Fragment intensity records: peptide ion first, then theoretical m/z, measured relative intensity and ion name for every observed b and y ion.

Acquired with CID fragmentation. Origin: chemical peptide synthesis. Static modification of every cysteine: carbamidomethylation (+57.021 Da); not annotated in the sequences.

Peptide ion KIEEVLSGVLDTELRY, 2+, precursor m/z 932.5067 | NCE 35
338.182	8	y2
371.229	3	b3
451.266	21	y3
500.271	6	b4
534.819	1	b10++
580.309	7	y4
599.340	15	b5
633.340	1	y11++
642.856	1	b12++
681.357	56	y5
707.377	2	b13++
712.424	27	b6
747.396	1	y13++
763.919	2	b14++
796.384	33	y6
799.456	24	b7
811.917	2	y14++
841.970	53	b15++
856.477	9	b8
868.459	3	y15++
909.468	52	y7
955.546	26	b9
1008.536	18	y8
1065.557	73	y9
1068.630	19	b10
1152.589	100	y10
1183.657	31	b11
1265.674	72	y11
1284.705	4	b12
1364.742	20	y12
1413.747	8	b13
1493.785	13	y13
1526.831	4	b14
1622.827	16	y14
1735.911	5	y15

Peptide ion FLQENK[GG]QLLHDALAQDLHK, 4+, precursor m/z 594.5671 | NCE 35
199.132	2	y3++
214.119	2	y5+++
256.645	1	y4++
261.160	24	b2
275.492	2	y7+++
284.172	3	y2
299.171	1	y8+++
320.674	1	y5++
356.193	8	y6++
383.200	7	y10+++
389.218	11	b3
397.256	9	y3
412.735	4	y7++
420.895	4	y11+++
437.725	3	b6++
448.253	7	y8++
455.914	4	b10+++
458.589	4	y12+++
494.256	6	b11+++
501.276	4	y13+++
501.754	15	b7++
505.767	7	y9++
512.283	21	y4
517.935	7	b12+++
518.261	7	b4
555.630	12	b13+++
558.296	22	b8++
574.296	45	y10++
579.309	18	b14+++
581.988	50	y14+++
614.838	8	b9++
620.003	23	y15+++
621.995	8	b15+++
630.838	14	y11++
632.304	4	b5
640.341	16	y5
660.338	6	b16+++
663.017	30	y16+++
683.367	6	b10++
687.380	27	y12++
698.032	13	b17+++
705.703	100	y17+++
711.378	21	y6
740.881	5	b11++
743.398	47	y18+++
751.410	25	y13++
776.399	17	b12++
824.462	12	y7
832.941	20	b13++
868.460	11	b14++
872.479	4	y14++
874.442	3	b6
895.500	5	y8
929.500	8	y15++
990.003	3	b16++
994.021	5	y16++
1002.500	4	b7
1010.527	3	y9
1046.545	3	b17++
1115.584	2	b8
1147.585	1	y10

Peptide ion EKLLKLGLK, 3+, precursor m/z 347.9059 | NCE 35
129.576	50	b2++
215.655	50	y4++
317.218	25	y3
336.244	100	y6++
392.786	75	y7++
430.302	50	y4
448.302	25	b8++

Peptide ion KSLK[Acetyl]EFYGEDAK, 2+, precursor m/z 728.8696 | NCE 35
216.134	1	b2
218.150	15	y2
329.218	2	b3
333.177	9	y3
462.219	2	y4
499.324	8	b4
519.241	22	y5
564.764	5	y9++
620.298	2	b10++
621.306	3	y10++
628.366	13	b5
655.817	2	b11++
664.822	6	y11++
682.304	21	y6
775.435	11	b6
829.373	37	y7
938.498	22	b7
958.415	47	y8
995.520	5	b8
1124.562	21	b9
1128.521	25	y9
1239.589	100	b10
1241.605	27	y10
1310.626	34	b11
1328.637	78	y11

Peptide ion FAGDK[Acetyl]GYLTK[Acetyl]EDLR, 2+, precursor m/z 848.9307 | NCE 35
276.134	2	b3
288.203	18	y2
391.161	14	b4
403.230	21	y3
458.759	1	y7++
498.245	1	b9++
532.273	42	y4
540.290	2	y8++
561.267	16	b5
568.801	2	y9++
583.298	3	b10++
618.288	10	b6
647.819	1	b11++
653.854	31	y10++
702.378	54	y5
705.333	3	b12++
711.367	9	y11++
739.878	36	y12++
775.396	17	y13++
781.352	35	b7
803.426	100	y6
894.436	25	b8
916.510	86	y7
995.483	10	b9
1079.573	30	y8
1136.595	84	y9
1165.589	15	b10
1294.631	8	b11
1306.700	20	y10
1409.658	11	b12
1421.727	3	y11
1478.749	5	y12
1522.742	6	b13
1549.786	1	y13

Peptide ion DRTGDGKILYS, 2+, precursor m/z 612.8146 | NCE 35
269.113	17	y2
272.135	5	b2
373.183	2	b3
382.197	3	y3
422.220	23	b8++
430.204	7	b4
478.762	48	b9++
495.281	7	y4
545.231	49	b5
555.301	77	y10++
560.293	100	b10++
602.253	4	b6
680.398	25	y6
730.348	32	b7
843.432	36	b8
953.494	3	y9
956.516	43	b9

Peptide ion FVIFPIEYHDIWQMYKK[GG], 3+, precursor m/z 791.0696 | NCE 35
247.144	8	b2
261.156	2	y1
360.228	8	b3
389.251	1	y2
499.250	1	y6++
507.297	6	b4
552.314	3	y3
683.354	4	y4
687.858	1	b11++
717.433	1	b6
763.366	3	y10++
780.898	1	b12++
811.413	2	y5
827.888	2	y11++
844.927	1	b13++
846.476	1	b7
884.430	4	y12++
910.447	2	b14++
991.979	1	b15++
997.492	3	y6
1006.490	69	y14++
1009.539	2	b8
1063.032	100	y15++
1112.567	2	y16++

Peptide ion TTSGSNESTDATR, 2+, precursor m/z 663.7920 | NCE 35
276.167	5	y2
347.156	14	b4
434.188	3	b5
462.231	8	y4
519.228	14	y10++
548.231	10	b6
563.278	100	y5
613.268	3	y12++
650.310	53	y6
677.274	5	b7
764.306	5	b8
779.353	18	y7
893.396	10	y8
980.380	20	b10
1037.449	29	y10
1051.417	5	b11
1124.481	22	y11
1152.465	2	b12

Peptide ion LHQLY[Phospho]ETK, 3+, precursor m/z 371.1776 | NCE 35
147.113	13	y1
189.105	2	y3++
190.108	1	b3++
246.650	6	b4++
248.160	55	y2
251.150	34	b2
310.620	12	y4++
377.203	24	y3
379.209	43	b3
431.191	6	y6++
432.686	19	b6++
483.210	12	b7++
492.293	100	b4
499.721	62	y7++
620.233	78	y4
735.323	14	b5
864.365	4	b6

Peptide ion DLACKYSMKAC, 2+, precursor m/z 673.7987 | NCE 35
229.118	24	b2
250.086	29	y2
300.155	18	b3
378.181	26	y3
419.692	1	b7++
444.209	6	y7++
460.186	20	b4
485.212	2	b8++
509.221	20	y4
524.225	43	y8++
549.260	5	b9++
559.743	96	y9++
584.778	87	b10++
588.281	14	b5
596.253	62	y5
616.285	100	y10++
751.344	40	b6
759.316	100	y6
838.376	39	b7
887.411	57	y7
969.417	40	b8
1047.442	35	y8
1097.512	43	b9
1118.479	21	y9
1168.549	29	b10

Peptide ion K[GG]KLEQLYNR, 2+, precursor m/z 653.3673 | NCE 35
283.158	1	y4++
289.162	7	y2
371.240	39	b2
427.758	24	b6++
452.225	25	y3
468.251	4	y7++
484.324	24	b3
509.290	2	b7++
532.298	18	y8++
565.309	20	y4
566.311	6	b8++
613.367	23	b4
693.368	33	y5
741.425	9	b5
822.410	54	y6
854.509	16	b6
935.495	100	y7
1017.573	9	b7
1063.589	9	y8
1131.616	11	b8

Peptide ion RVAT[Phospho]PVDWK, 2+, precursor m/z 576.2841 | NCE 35
256.177	3	b2
327.214	4	b3
333.192	90	y2
410.192	100	b7++
413.181	1	y6++
448.219	14	y3
498.234	2	y8++
503.231	2	b8++
508.228	7	b4
547.287	3	y4
644.340	73	y5
704.349	13	b6
819.376	94	b7
825.354	1	y6
896.391	2	y7
995.460	1	y8
1005.455	7	b8

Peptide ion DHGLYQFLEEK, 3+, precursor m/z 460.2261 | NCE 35
147.113	5	y1
203.103	3	y3++
253.093	2	b2
259.645	8	y4++
276.155	7	y2
293.635	6	b5++
310.115	3	b3
333.179	25	y5++
357.664	74	b6++
397.208	20	y6++
405.198	34	y3
423.199	41	b4
431.198	84	b7++
478.740	16	y7++
487.740	27	b8++
518.282	65	y4
535.282	4	y8++
552.261	12	b9++
563.793	3	y9++
586.262	30	b5
616.783	11	b10++
632.322	16	y10++
665.350	100	y5
714.321	23	b6
793.409	4	y6
861.389	8	b7